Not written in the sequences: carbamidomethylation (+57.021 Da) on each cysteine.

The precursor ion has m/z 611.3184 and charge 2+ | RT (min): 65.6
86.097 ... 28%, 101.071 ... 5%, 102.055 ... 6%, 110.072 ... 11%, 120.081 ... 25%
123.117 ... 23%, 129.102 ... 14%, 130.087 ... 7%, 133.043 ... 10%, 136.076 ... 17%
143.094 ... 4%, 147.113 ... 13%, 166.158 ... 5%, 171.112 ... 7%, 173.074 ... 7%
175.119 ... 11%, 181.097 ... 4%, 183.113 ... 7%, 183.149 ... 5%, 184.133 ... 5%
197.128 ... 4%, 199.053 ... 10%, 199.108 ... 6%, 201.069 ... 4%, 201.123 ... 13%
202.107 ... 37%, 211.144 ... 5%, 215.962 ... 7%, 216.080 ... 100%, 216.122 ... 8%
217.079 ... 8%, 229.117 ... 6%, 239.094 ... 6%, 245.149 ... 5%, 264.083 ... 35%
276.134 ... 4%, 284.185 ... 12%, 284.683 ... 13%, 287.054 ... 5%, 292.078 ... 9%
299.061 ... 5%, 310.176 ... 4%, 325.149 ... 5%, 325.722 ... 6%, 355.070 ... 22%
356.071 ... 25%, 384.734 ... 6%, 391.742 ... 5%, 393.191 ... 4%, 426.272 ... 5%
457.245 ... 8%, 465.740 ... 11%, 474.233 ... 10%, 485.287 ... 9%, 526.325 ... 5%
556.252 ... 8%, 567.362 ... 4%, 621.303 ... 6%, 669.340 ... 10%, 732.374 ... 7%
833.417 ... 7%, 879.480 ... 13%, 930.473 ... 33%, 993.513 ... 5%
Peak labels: 86.097 imm. L/I; 136.076 imm. Y; 201.123 a2; 879.480 y7; 175.119 y1; 669.340 y5; 556.252 y4; 102.055 a1; 229.117 b2; 325.149 b3-H2O; 993.513 y8; 393.191 y3
Best candidate: EVNPLLYSMR (very high, 99%)
Molecular formula: C54H88N14O16S; Precursor error: -0.1 ppm; Share of listed intensity explained: 17%; Bonds covered: 6 of 9; Species: Mus musculus
Likely co-fragmented peptide: CMPTFQFYK [z=2] - 147.113 y1; 292.078 b2; 310.176 y2; 457.245 y3; 732.374 y5; 833.417 y6; 930.473 y7

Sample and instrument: Derived from Mus musculus. Recorded for this sample: strain: C57BL/6; material: jejunum enterocytes. Protease used: trypsin. Ions fragmented via HCD.